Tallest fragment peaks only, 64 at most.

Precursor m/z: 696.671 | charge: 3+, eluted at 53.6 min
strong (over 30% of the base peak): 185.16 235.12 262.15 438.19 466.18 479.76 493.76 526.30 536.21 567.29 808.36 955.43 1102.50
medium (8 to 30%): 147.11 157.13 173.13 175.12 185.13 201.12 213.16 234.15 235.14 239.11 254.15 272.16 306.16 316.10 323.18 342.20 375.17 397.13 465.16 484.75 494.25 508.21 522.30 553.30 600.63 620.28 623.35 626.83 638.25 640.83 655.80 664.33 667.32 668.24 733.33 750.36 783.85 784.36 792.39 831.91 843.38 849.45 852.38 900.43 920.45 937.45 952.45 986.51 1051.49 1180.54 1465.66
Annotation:
262.15,y(2)
955.43,y(8)
808.36,y(7)
493.76,b(9)++
567.29,b(10)++
1102.50,y(9)
185.13,b(2)
272.16,b(3)
849.45,b(8)
254.15,b(3)-H2O
157.13,a(2)
175.12,y(1)
1465.66,y(12)
784.36,y(13)++ 13C
733.33,y(12)++
640.83,b(11)++
239.11,internal HT
843.38,y(14)-H2O++
783.85,y(13)++
638.25,y(5)
852.38,y(14)++
623.35,b(6)
986.51,b(9)
201.12,internal SI
952.45,y(16)++
620.28,y(10)++
522.30,b(5)
173.13,internal SI-CO
484.75,b(9)-H2O++
Sequences that fit:
#1 LASIHTPEHFFIGC(+71.04)SDSR: 0.70

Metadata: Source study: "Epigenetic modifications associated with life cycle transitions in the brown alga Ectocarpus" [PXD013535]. Derived from Ectocarpus siliculosus. Experimental condition: strain: Ec32; material: histones from isolated nuclei; extract: acid-extracted histones, SDS-PAGE gel band, protease digest. Proteins were cut into peptides with trypsin. Spectra were acquired by HCD fragmentation; the instrument was Q Exactive HF-X.